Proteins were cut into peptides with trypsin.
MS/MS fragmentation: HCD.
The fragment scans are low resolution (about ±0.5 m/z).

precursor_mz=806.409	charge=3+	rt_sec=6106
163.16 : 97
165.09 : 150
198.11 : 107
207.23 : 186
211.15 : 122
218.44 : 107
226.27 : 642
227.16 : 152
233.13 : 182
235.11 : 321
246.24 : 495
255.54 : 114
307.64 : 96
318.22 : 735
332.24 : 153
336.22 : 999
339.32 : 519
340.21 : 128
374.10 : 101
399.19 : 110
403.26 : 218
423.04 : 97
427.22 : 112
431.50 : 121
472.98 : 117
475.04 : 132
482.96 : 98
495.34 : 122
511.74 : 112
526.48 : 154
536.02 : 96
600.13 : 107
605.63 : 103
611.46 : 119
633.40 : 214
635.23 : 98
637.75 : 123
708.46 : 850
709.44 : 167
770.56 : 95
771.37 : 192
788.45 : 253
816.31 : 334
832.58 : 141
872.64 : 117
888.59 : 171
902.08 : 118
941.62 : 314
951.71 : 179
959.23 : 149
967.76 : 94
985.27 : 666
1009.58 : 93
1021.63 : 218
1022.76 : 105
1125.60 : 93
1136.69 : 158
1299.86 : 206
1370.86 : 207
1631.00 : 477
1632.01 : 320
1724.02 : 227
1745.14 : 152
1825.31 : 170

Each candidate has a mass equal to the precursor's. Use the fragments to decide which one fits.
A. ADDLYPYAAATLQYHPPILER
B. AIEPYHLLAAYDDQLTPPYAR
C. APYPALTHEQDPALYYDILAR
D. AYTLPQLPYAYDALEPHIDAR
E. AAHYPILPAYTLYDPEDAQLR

D
The b and y ions that match come to 2 for A, 2 for B, 3 for C, 14 for D and 1 for E.

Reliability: high
What each peak is:
y2: 246.24
y5: 611.46
y6: 708.46
y9: 1021.63
y10: 1136.69
y12: 1370.86
y14: 1631.00
y14++: 816.31
y15++: 872.64
y17++: 985.27
b2: 235.11
b3: 336.22
b3-H2O: 318.22
b7-NH3: 770.56
a2: 207.23
y6 isotope: 709.44
y9 isotope: 1022.76
y14 isotope: 1632.01